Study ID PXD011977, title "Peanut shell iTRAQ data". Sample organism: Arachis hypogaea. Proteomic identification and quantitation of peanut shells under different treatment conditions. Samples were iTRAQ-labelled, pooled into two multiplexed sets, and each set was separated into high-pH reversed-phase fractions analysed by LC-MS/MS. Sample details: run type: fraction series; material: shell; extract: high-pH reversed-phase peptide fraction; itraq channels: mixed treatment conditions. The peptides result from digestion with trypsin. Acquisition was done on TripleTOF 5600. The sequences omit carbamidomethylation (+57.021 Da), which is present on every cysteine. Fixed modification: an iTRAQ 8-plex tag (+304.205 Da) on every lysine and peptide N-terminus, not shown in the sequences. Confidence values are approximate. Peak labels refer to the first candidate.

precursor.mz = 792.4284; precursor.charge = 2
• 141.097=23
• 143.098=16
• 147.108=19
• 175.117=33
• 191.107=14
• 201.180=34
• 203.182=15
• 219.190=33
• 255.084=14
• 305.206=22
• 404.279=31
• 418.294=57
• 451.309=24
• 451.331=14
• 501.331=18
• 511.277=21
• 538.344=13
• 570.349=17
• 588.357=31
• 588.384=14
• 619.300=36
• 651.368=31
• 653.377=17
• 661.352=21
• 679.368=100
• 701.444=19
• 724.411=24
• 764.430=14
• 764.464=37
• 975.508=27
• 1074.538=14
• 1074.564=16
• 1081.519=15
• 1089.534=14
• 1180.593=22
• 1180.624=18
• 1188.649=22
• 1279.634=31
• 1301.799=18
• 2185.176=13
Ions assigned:
175.117: y1
404.279: b1
619.300: y5
1081.519: y9
1180.593: y10
Proposed sequence: VVSIFDVETDR
Match probability: 90%
Molecular formula: C63[13C]7H114N17[15N]O23 | Calculated mass: 1582.8509 Da | Precursor error: -5.5 ppm | Matched intensity: 14% | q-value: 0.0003 | Observed mass: 1582.842 Da | Order not fixed by the main ion series: S3-D6, V7-D10